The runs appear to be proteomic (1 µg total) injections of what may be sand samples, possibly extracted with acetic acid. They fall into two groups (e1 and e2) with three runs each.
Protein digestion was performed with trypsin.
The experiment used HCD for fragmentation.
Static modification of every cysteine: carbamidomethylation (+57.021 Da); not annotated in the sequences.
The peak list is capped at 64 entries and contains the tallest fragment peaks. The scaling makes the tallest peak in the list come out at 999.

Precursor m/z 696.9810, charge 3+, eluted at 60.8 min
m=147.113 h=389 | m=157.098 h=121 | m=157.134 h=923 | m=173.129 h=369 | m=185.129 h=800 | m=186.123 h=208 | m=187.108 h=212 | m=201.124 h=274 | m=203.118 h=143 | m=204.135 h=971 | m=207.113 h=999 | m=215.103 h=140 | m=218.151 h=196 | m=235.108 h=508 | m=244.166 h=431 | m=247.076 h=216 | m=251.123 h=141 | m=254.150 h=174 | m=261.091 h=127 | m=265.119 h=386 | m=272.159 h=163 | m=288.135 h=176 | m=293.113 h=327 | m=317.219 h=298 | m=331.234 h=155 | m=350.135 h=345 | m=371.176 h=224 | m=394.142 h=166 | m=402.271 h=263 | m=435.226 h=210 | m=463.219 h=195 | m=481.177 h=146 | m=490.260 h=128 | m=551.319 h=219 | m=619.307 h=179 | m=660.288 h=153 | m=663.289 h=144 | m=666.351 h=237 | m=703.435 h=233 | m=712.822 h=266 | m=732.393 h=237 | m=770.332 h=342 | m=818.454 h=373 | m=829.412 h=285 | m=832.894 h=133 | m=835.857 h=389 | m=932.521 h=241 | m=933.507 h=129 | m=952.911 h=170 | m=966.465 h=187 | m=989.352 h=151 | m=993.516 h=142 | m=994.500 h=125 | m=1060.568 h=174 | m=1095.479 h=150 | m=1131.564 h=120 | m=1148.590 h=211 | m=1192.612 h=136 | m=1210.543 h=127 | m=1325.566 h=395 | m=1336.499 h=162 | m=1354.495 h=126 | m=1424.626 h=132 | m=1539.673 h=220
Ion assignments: 147.113 y1 +K | 204.135 y2 +G | 317.219 y3 +I | 551.319 y5 +SF | 666.351 y6 +D | 829.412 y7 +Y | 966.465 y8 +H | 1210.543 y10 +DE | 1325.566 y11 +D | 663.289 y11^2 | 1424.626 y12 +V | 712.822 y12^2 | 1539.673 y13 +D | 770.332 y13^2 | 835.857 y14^2 +M | 952.911 y16^2 +SF | 185.129 b2 +LA | 272.159 b3 +S | 186.123 y2-18 | 187.108 y2-17 | 254.150 b3-18 | 157.134 a2 | 244.166 a3 | 207.113 int(SF-28) | 215.103 int(DV) | 235.108 int(SF) | 247.076 int(MD) | 350.135 int(DSF) | 394.142 int(FMD) | 463.219 int(DSFI) | 481.177 int(SFMD)
Best hit: LASFMDVDDEHYDSFIGK (prob. 99%)
Molecular formula: C93H133N21O32S
Bonds covered: 14 of 17
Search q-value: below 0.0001
Order taken from the database: L1-A2, D9-E10, S14-F15